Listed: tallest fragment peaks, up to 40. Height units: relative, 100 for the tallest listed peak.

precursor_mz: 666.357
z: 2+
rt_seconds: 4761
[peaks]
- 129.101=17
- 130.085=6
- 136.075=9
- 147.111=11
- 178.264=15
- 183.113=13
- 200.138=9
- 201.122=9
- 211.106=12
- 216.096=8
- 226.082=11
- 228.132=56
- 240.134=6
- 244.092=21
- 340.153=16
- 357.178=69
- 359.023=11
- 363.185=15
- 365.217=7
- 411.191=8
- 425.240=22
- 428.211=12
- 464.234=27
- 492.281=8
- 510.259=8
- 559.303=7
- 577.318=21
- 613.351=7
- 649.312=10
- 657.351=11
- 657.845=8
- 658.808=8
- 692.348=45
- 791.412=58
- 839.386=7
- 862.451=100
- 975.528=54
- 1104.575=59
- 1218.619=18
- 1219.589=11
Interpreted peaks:
mz,ion
129.101,y1-H2O
130.085,y1-NH3
147.111,y1
200.138,a2
211.106,b2-NH3
216.096,internal NE-CO
226.082,internal NE-H2O
228.132,b2
244.092,internal NE
340.153,b3-NH3
357.178,b3
363.185,y3
428.211,internal NELA
464.234,y4
559.303,y5-H2O
577.318,y5
657.351,prec-H2O 2+
657.845,prec-NH3 2+
692.348,y6
791.412,y7
862.451,y8
975.528,y9
1104.575,y10
1218.619,y11
Rank 1: INELAVDITSEK
Confidence in the match: very high
Modified residues: none; Cleavages seen: 10 of 11; Precursor neutral mass: 1330.699 Da

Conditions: Sample conditions: organism: Saccharomyces cerevisiae. The digestion used trypsin. Peptides were fragmented with HCD.